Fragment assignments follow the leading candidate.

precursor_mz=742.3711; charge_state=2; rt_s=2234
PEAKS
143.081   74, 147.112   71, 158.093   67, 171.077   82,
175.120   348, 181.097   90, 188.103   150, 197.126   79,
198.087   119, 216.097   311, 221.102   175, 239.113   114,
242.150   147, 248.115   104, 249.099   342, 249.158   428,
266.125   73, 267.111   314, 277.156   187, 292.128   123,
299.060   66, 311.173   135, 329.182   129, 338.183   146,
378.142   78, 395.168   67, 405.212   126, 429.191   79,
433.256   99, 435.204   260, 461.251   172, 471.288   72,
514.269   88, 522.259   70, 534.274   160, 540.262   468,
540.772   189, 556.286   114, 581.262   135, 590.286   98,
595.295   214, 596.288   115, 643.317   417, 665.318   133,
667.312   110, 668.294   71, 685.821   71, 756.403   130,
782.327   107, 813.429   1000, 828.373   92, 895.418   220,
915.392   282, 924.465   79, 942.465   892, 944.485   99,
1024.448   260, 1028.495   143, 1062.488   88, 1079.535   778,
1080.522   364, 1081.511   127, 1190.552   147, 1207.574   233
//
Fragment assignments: 175.120 is y1 | 556.286 is y4 | 643.317 is y5 | 756.403 is y6 | 813.429 is y7 | 942.465 is y8 | 1079.535 is y9 | 540.262 is y9 2+ | 1207.574 is y10 | 685.821 is y11 2+ | 277.156 is b2 | 405.212 is b3 | 158.093 is y1-NH3 | 924.465 is y8-H2O | 1062.488 is y9-NH3 | 1190.552 is y10-NH3 | 595.295 is y10-H2O 2+ | 249.158 is a2 | 239.113 is int. HE-CO | 249.099 is int. HE-H2O | 266.125 is int. QH | 267.111 is int. HE | 292.128 is int. YQ | 395.168 is int. QHE
Peptide candidates:
1. IYQHEGISSFFR, almost certain
Mods: none; Molecular formula: C69H98N18O19; Mass error: +1.4 ppm; Cleavages seen: 9 of 11; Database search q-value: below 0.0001; Measured neutral mass: 1482.728 Da; Residues whose order the peaks leave open: S9-F11

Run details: The sample was sourced from Homo sapiens. The sample: material: spermatozoa; clinical group: healthy normozoospermic fertile. Protein cleavage by trypsin. The instrument in this experiment was Q Exactive HF.